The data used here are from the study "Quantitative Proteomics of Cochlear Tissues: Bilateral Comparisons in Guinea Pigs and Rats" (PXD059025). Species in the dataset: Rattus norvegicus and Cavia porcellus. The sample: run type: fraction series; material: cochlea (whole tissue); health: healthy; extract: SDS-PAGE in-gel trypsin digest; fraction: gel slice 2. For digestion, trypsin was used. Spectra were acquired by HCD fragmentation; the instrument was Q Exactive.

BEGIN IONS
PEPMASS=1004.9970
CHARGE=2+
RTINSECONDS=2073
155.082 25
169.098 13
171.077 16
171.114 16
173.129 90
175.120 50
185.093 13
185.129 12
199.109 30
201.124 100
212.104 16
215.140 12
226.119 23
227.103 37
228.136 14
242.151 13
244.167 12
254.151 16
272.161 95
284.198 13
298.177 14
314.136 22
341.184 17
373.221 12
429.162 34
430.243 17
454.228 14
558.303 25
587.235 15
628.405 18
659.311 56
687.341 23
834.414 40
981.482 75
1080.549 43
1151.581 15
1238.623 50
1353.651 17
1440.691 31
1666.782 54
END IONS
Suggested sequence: SLAAPESDSAVFFEQGPTR, probability 99%
Modifications: none
Chemical formula: C88H133N23O31
Calculated monoisotopic mass: 2007.9538 Da
Precursor mass error: +12.8 ppm
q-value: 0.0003
Source protein: Ceruloplasmin (CP, A0A286XCE4)
Precursor neutral mass: 2007.979 Da
Residues the ladder does not order: S1-L2, P5-E6, P17-T18
Fragment ions: 155.082 [internal-GP], 169.098 [internal-AP], 171.114 [internal-AV], 173.129 [a2], 175.120 [y1], 185.129 [internal-LA], 199.109 [internal-PT], 201.124 [b2], 227.103 [internal-PE], 244.167 [a3], 254.151 [b3-H2O], 272.161 [b3], 314.136 [internal-PES], 373.221 [y3], 429.162 [internal-PESD], 430.243 [y4], 558.303 [y5], 587.235 [internal-PESDSA], 687.341 [y6], 834.414 [y7], 981.482 [y8], 1080.549 [y9], 1151.581 [y10], 1238.623 [y11], 1353.651 [y12], 1440.691 [y13], 1666.782 [y15]